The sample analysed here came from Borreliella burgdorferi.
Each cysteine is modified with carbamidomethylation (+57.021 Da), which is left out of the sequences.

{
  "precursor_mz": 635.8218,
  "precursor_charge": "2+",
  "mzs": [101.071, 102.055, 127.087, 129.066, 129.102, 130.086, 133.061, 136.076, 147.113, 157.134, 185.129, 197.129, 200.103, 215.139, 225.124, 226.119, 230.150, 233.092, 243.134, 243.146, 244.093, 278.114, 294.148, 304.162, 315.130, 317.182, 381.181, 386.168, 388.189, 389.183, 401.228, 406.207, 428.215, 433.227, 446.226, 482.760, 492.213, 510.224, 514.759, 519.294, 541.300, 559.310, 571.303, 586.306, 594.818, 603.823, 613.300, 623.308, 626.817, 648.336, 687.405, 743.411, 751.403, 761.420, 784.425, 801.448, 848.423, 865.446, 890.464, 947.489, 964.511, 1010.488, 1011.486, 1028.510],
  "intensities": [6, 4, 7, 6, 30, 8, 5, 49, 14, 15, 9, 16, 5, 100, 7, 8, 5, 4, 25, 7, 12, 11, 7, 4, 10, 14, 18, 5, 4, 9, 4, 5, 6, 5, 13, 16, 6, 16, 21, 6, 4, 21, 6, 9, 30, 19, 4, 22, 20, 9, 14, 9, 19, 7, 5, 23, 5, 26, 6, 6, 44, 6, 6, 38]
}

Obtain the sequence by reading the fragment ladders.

With a charge of 2+, the precursor at m/z 635.8218 amounts to 1269.629 Da as a neutral molecule.

y ladder from the C-terminus, baseline water + proton = 19.018:
y1 147.113: +128.095 = K
y2 294.148: +147.035 = M(+15.99)
y3 381.181: +87.033 = S
y4 510.224: +129.043 = E
y5 623.308: +113.084 = L/I
y6 751.403: +128.095 = K
y7 865.446: +114.043 = N
y8 1028.510: +163.064 = Y
Difference between MH+ and the last y ion: 242.13 = a gap that may be E + L/I, or K + N (this step gives no order)

b-ion ladder, read starting at the N-terminus, from a single proton (1.007):
b2 243.134: +242.127 = a gap that may be E + L/I, or K + N (this step gives no order)
b? 648.336: +405.202 = a gap, not read here
b? 761.420: +113.084 = L/I
b? 890.464: +129.044 = E
Gap from the last b ion to MH+ - H2O: 362.16 = a gap, not read here

That gives [gap 242.127]YNKLESM[Oxidation]K; these steps do not settle the rest. L stands for leucine or isoleucine, which have the same mass.

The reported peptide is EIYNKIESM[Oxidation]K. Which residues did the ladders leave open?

The gap of 242.127 is EI, calculated 242.127.
Peptide mass: 1269.627 Da (calculated).

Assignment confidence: 0.99
Fragment annotation: y1 147.113, y2 294.148, y3 381.181, y4 510.224, y5 623.308, y6 751.403, y7 865.446, y7++ 433.227, y8 1028.510, y8++ 514.759, y9++ 571.303, b2 243.134, b5 648.336, b6 761.420, b7 890.464, y1-H2O 129.102, y1-NH3 130.086, y2-CH4SO 230.150, y3-CH4SO 317.182, y4-CH4SO 446.226, y4-H2O 492.213, y5-CH4SO 559.310, y6-CH4SO 687.405, y7-CH4SO 801.448, y7-NH3 848.423, y7-CH4SO++ 401.228, y8-CH4SO 964.511, y8-NH3 1011.486, y8-CH4SO++ 482.760, b2-H2O 225.124, b3-H2O 388.189, b6-H2O 743.411, a1 102.055, a2 215.139, parent-CH4SO++ 603.823, parent-H2O++ 626.817, int. NK 243.146, int. YN 278.114, int. YNK 406.207, int. IYNK 519.294, immonium Y 136.076